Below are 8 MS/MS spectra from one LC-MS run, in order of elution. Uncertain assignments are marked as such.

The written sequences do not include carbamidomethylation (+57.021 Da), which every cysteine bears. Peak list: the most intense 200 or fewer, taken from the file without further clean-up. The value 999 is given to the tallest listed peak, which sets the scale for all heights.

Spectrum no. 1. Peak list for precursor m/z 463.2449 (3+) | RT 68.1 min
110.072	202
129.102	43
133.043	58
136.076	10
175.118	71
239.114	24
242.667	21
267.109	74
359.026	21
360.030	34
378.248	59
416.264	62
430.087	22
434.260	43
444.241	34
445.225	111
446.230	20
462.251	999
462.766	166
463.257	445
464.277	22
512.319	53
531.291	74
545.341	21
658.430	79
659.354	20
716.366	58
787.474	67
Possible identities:
* IRELCGGADLQR	moderate, 75%
* IREICGGADLQR	very low, 10%
Peak annotations for the first candidate:
* 133.043 = C(cam) immonium
* 175.118 = y1
* 416.264 = y3
* 512.319 = b4
* 531.291 = y4
* 659.354 = y6
* 716.366 = y7

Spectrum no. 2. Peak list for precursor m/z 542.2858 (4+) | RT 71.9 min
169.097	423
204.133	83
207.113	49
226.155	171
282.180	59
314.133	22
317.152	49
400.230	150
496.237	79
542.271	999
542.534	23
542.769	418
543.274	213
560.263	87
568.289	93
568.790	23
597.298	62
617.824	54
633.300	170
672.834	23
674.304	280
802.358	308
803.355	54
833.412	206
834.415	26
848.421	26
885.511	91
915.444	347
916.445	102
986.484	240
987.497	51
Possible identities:
* KADGPQPKPTDVVTVHYEGK	high, 90%
Peak annotations:
* 204.133 = y2
* 314.133 = int PTD
* 317.152 = y5^2
* 496.237 = y4
* 568.289 = b11^2
* 568.790 = b11^2 isotope
* 597.298 = b6
* 617.824 = b12^2
* 633.300 = y5
* 672.834 = y12^2
* 833.412 = y7
* 834.415 = y7 isotope

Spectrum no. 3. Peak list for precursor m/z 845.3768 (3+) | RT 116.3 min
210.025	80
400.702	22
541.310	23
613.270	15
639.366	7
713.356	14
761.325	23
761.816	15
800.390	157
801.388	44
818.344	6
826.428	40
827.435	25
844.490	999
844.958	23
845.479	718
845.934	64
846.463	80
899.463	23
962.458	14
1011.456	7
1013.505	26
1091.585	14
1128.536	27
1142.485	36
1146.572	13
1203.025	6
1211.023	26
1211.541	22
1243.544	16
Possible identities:
* INDDARYYMTYDNVSGDHSGIK	high, 90%
Peak annotations:
* 400.702 = y8^2
* 541.310 = y5
* 613.270 = b10-18^2
* 713.356 = y7
* 761.325 = b12^2
* 800.390 = y8
* 801.388 = y8 isotope
* 818.344 = b13^2
* 899.463 = y9
* 1011.456 = b8
* 1013.505 = y10
* 1128.536 = y11
* 1142.485 = b9
* 1211.023 = y21^2
* 1243.544 = b10

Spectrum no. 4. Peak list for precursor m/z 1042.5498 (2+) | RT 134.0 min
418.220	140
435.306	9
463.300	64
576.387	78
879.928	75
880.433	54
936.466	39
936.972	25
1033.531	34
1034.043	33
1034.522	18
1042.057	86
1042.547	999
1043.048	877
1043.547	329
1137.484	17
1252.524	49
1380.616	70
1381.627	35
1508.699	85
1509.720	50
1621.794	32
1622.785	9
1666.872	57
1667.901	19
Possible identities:
* IVLHLKKDEQEFADGWR	very high, 99%
Peak annotations:
* 418.220 = y3
* 435.306 = a4
* 463.300 = b4
* 576.387 = b5
* 879.928 = y14^2
* 880.433 = y14^2 isotope
* 936.466 = y15^2
* 936.972 = y15^2 isotope
* 1033.531 = precursor-18^2
* 1042.547 = precursor^2
* 1043.048 = precursor^2 isotope
* 1043.547 = precursor^2 2nd isotope
* 1137.484 = y9
* 1252.524 = y10
* 1380.616 = y11
* 1381.627 = y11 isotope
* 1508.699 = y12
* 1621.794 = y13
* 1622.785 = y13 isotope
* 1666.872 = b14

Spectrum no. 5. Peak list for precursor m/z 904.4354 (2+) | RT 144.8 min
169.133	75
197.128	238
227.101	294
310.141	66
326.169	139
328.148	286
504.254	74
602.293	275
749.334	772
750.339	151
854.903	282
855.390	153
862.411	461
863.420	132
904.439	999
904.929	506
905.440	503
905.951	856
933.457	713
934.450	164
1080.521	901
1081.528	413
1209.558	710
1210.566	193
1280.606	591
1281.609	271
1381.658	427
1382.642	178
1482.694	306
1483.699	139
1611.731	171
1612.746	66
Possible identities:
* VPETTAEFAINMSNQR	very high, 99%
Peak annotations:
* 169.133 = a2
* 197.128 = b2
* 227.101 = int PE
* 310.141 = int PET-18
* 326.169 = b3
* 328.148 = int PET
* 504.254 = y4
* 749.334 = y6
* 750.339 = y6 isotope
* 854.903 = y15^2
* 862.411 = y7
* 863.420 = y7 isotope
* 933.457 = y8
* 1080.521 = y9
* 1081.528 = y9 isotope
* 1209.558 = y10
* 1210.566 = y10 isotope
* 1280.606 = y11
* 1281.609 = y11 isotope
* 1381.658 = y12
* 1482.694 = y13
* 1483.699 = y13 isotope
* 1611.731 = y14
* 1612.746 = y14 isotope

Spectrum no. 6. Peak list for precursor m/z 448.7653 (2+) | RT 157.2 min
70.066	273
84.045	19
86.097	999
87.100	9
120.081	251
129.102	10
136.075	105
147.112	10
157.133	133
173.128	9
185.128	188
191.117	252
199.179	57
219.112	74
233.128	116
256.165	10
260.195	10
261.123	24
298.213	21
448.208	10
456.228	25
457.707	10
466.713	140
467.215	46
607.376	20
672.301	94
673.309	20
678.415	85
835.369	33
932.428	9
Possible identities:
* AFALAYLK	high, 90%
Peak annotations:
* 86.097 = L/I immonium
* 87.100 = L/I immonium isotope
* 120.081 = F immonium
* 129.102 = y1-18
* 136.075 = Y immonium
* 147.112 = y1
* 157.133 = int AL-28
* 185.128 = int AL
* 191.117 = a2
* 219.112 = b2
* 256.165 = int ALA
* 260.195 = y2
* 607.376 = y5
* 678.415 = y6

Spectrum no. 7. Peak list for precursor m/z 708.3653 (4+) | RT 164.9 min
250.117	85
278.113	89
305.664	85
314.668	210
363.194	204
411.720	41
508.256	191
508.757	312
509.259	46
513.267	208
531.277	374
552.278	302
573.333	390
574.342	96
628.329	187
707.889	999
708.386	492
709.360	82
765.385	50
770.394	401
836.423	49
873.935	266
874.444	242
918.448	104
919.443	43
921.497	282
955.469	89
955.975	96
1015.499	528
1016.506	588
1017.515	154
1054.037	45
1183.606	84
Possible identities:
* KAETTPPPVYPESHLSFLANVYNQK	high, 90%
Peak annotations:
* 250.117 = int YN-28
* 278.113 = int YN
* 305.664 = b6-18^2
* 314.668 = b6^2
* 363.194 = b7^2
* 411.720 = b8^2
* 513.267 = b5-18
* 531.277 = b5
* 552.278 = y4
* 628.329 = b6
* 765.385 = y6
* 836.423 = y7
* 873.935 = y15^2
* 874.444 = y15^2 isotope
* 921.497 = b9
* 955.469 = y16^2
* 955.975 = y16^2 isotope
* 1183.606 = y10

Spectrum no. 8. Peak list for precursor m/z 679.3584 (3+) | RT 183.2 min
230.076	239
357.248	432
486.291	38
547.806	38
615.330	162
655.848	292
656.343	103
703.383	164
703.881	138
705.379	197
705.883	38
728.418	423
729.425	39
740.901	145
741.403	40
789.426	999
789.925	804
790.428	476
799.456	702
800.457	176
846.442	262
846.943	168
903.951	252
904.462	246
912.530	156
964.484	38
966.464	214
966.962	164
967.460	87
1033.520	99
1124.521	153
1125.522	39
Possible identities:
* LFREIMSSCLALEEPLK	high, 90%
Peak annotations:
* 357.248 = y3
* 486.291 = y4
* 615.330 = y5
* 728.418 = y6
* 729.425 = y6 isotope
* 799.456 = y7
* 800.457 = y7 isotope
* 912.530 = y8
* 964.484 = b8
* 1124.521 = b9
* 1125.522 = b9 isotope

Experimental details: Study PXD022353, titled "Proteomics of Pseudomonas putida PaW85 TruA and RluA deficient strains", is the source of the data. Source species: Pseudomonas putida KT2440. The sample: strain: PaW85 (KT2440 isogenic); material: whole cells; genotype: rluA deletion; medium: M9 glucose + casamino acids; time: mid-log phase. The digestion used trypsin. Instrument of acquisition: LTQ Orbitrap XL.